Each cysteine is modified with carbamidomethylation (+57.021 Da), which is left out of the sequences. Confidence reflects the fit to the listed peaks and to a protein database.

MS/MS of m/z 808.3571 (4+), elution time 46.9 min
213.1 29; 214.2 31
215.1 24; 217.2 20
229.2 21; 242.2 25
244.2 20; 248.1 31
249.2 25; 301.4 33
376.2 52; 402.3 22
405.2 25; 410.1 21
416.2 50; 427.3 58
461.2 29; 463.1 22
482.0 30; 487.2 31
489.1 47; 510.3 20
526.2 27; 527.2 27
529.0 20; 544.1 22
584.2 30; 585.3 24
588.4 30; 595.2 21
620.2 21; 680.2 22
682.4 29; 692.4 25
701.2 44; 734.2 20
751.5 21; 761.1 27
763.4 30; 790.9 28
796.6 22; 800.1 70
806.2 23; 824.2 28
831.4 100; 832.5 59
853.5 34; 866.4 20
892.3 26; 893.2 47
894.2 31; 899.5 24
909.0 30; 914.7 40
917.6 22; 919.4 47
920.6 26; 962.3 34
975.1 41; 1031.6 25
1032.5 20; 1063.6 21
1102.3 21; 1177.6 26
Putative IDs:
1. SCQLMM(ox)GITMLDQNNNWNTMPAHVHDR | 0.50
2. SCQLMMGITM(ox)LDQNNNWNTMPAHVHDR | 0.35
3. SCQLM(ox)MGITMLDQNNNWNTMPAHVHDR | 0.10
Localization is not certain.
Annotated peaks (first sequence): 427.3 is y3 | 214.2 is y3^2+ | 526.2 is y4 | 734.2 is y6 | 831.4 is y7 | 416.2 is y7^2+ | 962.3 is y8 | 482.0 is y8^2+ | 1063.6 is y9 | 1177.6 is y10 | 796.6 is y13^2+ | 853.5 is y14^2+ | 917.6 is y15^2+ | 975.1 is y16^2+ | 1031.6 is y17^2+ | 914.7 is y23^3+ | 248.1 is b2 | 376.2 is b3 | 489.1 is b4 | 620.2 is b5 | 824.2 is b7 | 763.4 is b13^2+ | 410.1 is y3-NH3 | 806.2 is b7-H2O | 919.4 is b8-H2O | 832.5 is y7 isotope

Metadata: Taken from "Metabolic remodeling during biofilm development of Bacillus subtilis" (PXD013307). organism=Bacillus subtilis subsp. subtilis NCIB 3610 = ATCC 6051 = DSM 10. Recorded for this sample: strain: NCIB 3610; material: pellicle biofilm cells; time: 32 h. Proteolytic enzyme: trypsin. For these spectra the fragmentation method was HCD. Low-resolution MS/MS; allow 0.5 m/z on fragment masses.